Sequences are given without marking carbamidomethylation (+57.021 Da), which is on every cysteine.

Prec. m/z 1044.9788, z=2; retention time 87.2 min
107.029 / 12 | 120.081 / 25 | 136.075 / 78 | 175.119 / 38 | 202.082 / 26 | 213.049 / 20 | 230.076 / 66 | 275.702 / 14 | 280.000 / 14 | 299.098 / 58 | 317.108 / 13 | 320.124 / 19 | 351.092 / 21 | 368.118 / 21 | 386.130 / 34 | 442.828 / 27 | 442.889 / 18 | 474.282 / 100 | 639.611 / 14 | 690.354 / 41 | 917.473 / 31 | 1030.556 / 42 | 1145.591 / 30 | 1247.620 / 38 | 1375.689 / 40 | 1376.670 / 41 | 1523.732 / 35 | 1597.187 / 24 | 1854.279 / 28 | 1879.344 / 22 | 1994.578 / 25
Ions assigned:
* 120.081 = imm. F
* 136.075 = imm. Y
* 175.119 = y1
* 202.082 = a2
* 213.049 = b2-NH3
* 230.076 = b2
* 299.098 = b3-H2O
* 317.108 = b3
* 386.130 = b4-H2O
* 474.282 = y3
* 690.354 = y5
* 917.473 = y7
* 1030.556 = y8
* 1145.591 = y9
* 1375.689 = y11
Call: DNSSYFETDLNITDWLR
Estimated probability: 99%
Molecular formula: C92H133N23O33; Calculated mass: 2087.9436 Da; Share of listed intensity explained: 63%; Bonds covered: 9 of 16; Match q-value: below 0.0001

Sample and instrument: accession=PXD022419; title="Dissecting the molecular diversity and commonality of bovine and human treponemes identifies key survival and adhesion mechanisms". Conditions of this sample: material: cell pellet. Protease for the digest: trypsin. Run on Q Exactive.